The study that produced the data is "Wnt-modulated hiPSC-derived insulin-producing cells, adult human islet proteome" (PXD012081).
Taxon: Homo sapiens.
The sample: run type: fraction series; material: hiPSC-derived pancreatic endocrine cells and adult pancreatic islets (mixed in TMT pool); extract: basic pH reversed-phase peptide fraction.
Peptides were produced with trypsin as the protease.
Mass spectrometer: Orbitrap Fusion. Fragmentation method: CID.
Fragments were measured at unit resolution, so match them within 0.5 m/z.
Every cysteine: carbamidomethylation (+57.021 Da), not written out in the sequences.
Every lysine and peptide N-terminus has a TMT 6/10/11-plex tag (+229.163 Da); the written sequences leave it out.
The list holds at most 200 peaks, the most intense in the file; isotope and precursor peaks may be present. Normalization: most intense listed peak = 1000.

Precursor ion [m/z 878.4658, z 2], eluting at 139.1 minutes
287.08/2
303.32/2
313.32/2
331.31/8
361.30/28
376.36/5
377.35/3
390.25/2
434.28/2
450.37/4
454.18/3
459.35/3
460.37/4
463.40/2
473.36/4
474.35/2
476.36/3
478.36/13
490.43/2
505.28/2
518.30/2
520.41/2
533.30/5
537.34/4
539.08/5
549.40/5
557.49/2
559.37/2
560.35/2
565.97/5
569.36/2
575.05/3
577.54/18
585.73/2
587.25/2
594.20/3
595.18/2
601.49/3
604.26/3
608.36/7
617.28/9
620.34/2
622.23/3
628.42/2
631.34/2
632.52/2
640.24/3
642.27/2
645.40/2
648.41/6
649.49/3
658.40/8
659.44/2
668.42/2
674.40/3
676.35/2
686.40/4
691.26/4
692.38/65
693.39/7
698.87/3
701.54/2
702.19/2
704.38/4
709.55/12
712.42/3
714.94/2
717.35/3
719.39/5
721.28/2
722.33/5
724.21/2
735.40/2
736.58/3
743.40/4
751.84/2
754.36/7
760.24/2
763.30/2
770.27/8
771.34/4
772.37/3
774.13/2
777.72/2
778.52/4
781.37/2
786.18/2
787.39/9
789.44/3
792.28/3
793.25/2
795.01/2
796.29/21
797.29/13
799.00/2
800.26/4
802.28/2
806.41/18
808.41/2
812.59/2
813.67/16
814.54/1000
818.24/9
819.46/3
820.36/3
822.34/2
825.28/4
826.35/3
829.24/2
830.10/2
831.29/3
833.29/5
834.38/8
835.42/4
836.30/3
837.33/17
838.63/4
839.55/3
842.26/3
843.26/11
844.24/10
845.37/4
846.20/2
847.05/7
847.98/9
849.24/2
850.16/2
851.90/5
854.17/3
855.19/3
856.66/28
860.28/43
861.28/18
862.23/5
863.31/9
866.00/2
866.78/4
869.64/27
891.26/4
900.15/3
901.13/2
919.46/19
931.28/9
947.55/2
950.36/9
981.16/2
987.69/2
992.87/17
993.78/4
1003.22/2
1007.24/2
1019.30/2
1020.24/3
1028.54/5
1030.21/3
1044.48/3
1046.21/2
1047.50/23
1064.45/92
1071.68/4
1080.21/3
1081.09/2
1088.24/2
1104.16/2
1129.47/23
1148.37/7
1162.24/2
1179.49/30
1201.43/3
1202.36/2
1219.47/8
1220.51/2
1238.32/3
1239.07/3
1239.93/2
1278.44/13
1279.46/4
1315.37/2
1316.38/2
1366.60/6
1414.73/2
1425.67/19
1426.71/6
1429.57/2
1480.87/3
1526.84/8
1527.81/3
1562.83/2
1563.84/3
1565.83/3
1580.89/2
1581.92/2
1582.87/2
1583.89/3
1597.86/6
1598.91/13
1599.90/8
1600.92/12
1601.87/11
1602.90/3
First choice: TFVDNIQTAFNTR (0.99)
Mods: only the fixed ones
Formula: C75[13C]4H123N20[15N]O24
Monoisotopic mass: 1754.9154 Da
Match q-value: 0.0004
Protein match: Integrator complex subunit 1 (INTS1, Q8N201)
Protein positions: 248-260
Marked peaks: [(692.38, "b4"), (693.39, "b4 13C"), (869.64, "precursor-18^2"), (1064.45, "y9"), (1179.49, "y10")]